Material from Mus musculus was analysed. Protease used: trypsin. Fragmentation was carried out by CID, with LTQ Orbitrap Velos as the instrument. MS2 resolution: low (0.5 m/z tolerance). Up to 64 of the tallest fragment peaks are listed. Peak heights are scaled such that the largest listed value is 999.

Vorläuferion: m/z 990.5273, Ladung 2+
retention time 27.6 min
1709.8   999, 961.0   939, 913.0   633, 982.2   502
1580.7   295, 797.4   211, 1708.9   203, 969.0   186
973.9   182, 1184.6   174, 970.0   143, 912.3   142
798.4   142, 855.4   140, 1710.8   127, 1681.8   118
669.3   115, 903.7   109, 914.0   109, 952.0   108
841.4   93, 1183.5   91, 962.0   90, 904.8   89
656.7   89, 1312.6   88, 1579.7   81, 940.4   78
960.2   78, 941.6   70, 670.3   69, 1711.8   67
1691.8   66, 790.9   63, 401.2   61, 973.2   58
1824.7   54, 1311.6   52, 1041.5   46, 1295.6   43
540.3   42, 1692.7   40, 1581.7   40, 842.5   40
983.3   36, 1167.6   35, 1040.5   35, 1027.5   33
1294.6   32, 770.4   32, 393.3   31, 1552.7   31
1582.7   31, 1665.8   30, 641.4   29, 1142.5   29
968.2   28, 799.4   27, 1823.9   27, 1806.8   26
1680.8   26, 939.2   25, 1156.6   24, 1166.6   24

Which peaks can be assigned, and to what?
* 401.2 = y3
* 797.4 = y7
* 1040.5 = y9
* 1311.6 = y12
* 656.7 = y12^2+
* 393.3 = b1
* 540.3 = b2
* 669.3 = b3
* 770.4 = b4
* 841.4 = b5
* 940.4 = b6
* 1027.5 = b7
* 1183.5 = b8
* 1579.7 = b12
* 1708.9 = b13
* 855.4 = b13^2+
* 903.7 = b14^2+
* 1294.6 = y12-NH3
* 1166.6 = b8-NH3
* 1691.8 = b13-NH3
* 641.4 = a3
* 1680.8 = a13
* 842.5 = b5 13C
* 1692.7 = b13-NH3 13C

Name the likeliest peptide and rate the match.
[TMT6plex]-YFETAVSRPGLEEPR (confident, 99%)

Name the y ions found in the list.
y3, y7, y9 and y12.

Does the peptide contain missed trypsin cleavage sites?
It has none.

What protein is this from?
H-2 class I histocompatibility antigen, D-B alpha chain (H2-D1, P01899), residues 31 to 45.